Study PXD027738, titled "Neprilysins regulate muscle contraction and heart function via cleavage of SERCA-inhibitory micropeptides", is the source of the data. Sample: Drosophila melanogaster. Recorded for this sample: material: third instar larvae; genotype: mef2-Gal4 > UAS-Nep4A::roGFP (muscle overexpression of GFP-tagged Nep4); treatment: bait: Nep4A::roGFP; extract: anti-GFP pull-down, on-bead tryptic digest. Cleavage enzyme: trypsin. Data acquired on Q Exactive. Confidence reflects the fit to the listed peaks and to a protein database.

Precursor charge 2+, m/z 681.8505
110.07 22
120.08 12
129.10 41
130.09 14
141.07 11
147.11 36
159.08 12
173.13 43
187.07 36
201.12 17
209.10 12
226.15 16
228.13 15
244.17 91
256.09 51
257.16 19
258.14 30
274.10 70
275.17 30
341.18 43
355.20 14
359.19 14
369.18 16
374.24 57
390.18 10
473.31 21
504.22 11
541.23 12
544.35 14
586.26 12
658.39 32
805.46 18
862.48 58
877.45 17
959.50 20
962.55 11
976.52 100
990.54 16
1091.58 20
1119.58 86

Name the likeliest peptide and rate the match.
1. ADSINGFNAVVQK, 0.90

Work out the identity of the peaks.
imm F 120.08, y1-H2O 129.10, y1-NH3 130.09, y1 147.11, a2 159.08, int SI-CO 173.13, b2 187.07, int SI 201.12, int IN 228.13, b3-H2O 256.09, y2-H2O 257.16, y2-NH3 258.14, b3 274.10, y2 275.17, b4-H2O 369.18, y3 374.24, int GFNA 390.18, y4 473.31, y5 544.35, y6 658.39, y7 805.46, y8 862.48, y9-NH3 959.50, y9 976.52